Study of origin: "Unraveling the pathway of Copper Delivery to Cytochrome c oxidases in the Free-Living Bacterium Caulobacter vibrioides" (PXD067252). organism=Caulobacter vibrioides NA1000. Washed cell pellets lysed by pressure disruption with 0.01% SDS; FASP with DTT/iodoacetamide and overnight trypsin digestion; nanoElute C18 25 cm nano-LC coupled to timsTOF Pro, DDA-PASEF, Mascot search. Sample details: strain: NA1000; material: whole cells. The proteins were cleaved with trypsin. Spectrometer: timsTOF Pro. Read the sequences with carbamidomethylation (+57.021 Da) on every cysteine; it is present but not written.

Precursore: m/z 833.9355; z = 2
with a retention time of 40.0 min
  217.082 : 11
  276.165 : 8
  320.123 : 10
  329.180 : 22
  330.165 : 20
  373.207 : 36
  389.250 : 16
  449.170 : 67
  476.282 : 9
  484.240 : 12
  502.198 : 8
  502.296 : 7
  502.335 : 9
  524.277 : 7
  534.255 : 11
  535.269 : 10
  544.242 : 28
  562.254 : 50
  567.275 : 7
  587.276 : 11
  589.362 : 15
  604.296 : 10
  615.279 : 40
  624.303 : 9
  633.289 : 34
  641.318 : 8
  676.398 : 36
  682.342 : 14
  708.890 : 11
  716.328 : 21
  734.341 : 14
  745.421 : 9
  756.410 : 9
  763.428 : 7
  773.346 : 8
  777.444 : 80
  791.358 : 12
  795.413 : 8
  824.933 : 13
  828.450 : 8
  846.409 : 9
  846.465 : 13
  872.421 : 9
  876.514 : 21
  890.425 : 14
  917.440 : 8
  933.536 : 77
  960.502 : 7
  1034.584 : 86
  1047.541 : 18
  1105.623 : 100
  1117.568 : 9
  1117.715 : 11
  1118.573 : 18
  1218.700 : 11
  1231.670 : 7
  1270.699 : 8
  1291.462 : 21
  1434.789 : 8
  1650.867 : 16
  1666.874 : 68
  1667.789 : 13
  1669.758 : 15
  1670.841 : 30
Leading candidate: TMSEIATGVTSSLLTR
Conf.: almost certain, 99%
Modifications: none | Monoisotopic mass: 1665.8607 Da | Bonds covered: 13 of 15 | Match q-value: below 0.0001 | Protein's organism: Caulobacter vibrioides | Neutral mass: 1665.856 Da | Order not fixed by the main ion series: T1-M2, T15-R16
Fragment ions:
217.082 SE internal
276.165 y2
320.123 b3
329.180 ATGV internal
330.165 SEI internal
389.250 y3
449.170 b4
502.335 y4
534.255 a5
544.242 b5-H2O
562.254 b5
589.362 y5
615.279 b6-H2O
633.289 b6
676.398 y6
708.890 y14-H2O^2
716.328 b7-H2O
734.341 b7
773.346 b8-H2O
777.444 y7
791.358 b8
824.933 p-H2O^2
872.421 b9-H2O
876.514 y8
890.425 b9
933.536 y9
1034.584 y10
1105.623 y11
1218.700 y12
1434.789 y14
1666.874 p